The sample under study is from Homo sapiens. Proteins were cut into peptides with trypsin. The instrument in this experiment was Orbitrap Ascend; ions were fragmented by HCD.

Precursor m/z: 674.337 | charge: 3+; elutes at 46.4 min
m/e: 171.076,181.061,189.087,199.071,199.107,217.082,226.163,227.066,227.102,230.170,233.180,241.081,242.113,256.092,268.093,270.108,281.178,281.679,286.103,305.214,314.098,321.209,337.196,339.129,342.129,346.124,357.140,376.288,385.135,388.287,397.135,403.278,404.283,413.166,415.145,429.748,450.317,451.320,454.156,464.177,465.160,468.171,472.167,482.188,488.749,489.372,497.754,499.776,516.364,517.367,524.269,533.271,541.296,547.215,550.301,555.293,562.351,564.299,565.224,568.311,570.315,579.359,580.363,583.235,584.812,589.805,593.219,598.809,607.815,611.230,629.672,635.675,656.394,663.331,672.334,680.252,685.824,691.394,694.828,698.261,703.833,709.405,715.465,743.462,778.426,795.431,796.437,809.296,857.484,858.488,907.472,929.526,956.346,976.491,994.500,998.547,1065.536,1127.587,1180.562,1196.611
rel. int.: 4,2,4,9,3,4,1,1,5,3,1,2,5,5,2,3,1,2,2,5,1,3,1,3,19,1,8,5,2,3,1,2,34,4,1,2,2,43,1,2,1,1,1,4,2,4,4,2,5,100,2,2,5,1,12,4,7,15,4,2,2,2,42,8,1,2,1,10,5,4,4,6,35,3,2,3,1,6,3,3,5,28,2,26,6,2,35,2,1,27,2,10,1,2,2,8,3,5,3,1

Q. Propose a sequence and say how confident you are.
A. (+304.21)-VIPEDAS(+79.97)ESEEK(+304.21) (0.99)

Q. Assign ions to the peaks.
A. 451.32: y1, 226.16: y1++, 580.36: y2, 709.41: y3, 796.44: y4, 404.28: b1, 517.37: b2, 743.46: b4, 858.49: b5, 929.53: b6, 562.35: y2-H2O, 281.68: y2-H2O++, 691.39: y3-H2O, 778.43: y4-H2O, 907.47: y5-H2O, 994.50: y6-H3PO4, 497.75: y6-H3PO4++, 1065.54: y7-H3PO4, 533.27: y7-H3PO4++, 1180.56: y8-H3PO4, 703.83: y10-H3PO4++, 998.55: b7-H3PO4, 1127.59: b8-H3PO4, 376.29: a1, 489.37: a2, 715.47: a4, 189.09: internal-ES-CO, 199.07: internal-ES-H2O, 199.11: internal-PE-CO, 217.08: internal-ES, 227.10: internal-PE, 342.13: internal-PED, 346.12: internal-ESE, 413.17: internal-PEDA, 305.21: tag ion

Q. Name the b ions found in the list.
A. b1, b2, b4, b5 and b6.